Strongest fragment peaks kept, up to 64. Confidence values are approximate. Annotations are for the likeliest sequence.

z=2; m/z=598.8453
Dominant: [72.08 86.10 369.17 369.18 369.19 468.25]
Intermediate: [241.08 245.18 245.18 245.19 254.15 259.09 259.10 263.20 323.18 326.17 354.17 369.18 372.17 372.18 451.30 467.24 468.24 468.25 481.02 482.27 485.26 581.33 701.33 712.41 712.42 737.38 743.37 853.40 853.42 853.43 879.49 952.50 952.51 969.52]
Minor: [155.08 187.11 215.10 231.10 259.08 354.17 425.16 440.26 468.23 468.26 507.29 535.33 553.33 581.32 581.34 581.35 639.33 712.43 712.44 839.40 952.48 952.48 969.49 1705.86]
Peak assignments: 245.18 is y2 +LL, 712.42 is y7, 259.09 is b2 +EE, 372.18 is b3 +L, 485.26 is b4 +L, 639.33 is b6 +PG, 853.43 is b8 +VD, 952.50 is b9 +V, 241.08 is b2-H2O, 354.17 is b3-H2O, 467.24 is b4-H2O, 231.10 is a2, 369.18 is internal PGVD, 468.24 is internal PGVDV, 581.33 is internal PGVDVL, 86.10 is Imm-L/I
Top hit: EELLPGVDVLL (confident)
Elemental formula: C55H93N11O18
Bond coverage: 6 of 10
Protein: CUE domain-containing protein 2 (CUEDC2, Q9H467)
Position in protein: 143-153
Organism: Homo sapiens
Order not shown by the fragments: P5-G6, V7-D8

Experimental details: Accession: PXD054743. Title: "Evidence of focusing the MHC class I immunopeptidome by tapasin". organism=Homo sapiens. Sample details: strain: LCL 721.220; material: B-lymphoblast cell line; genotype: HLA-B*44:05 with tapasin; extract: MHC class I immunoaffinity purified peptides, acid eluted; fraction: 6. The analysis was done without digesting the sample with a protease. The instrument in this experiment was TripleTOF 5600.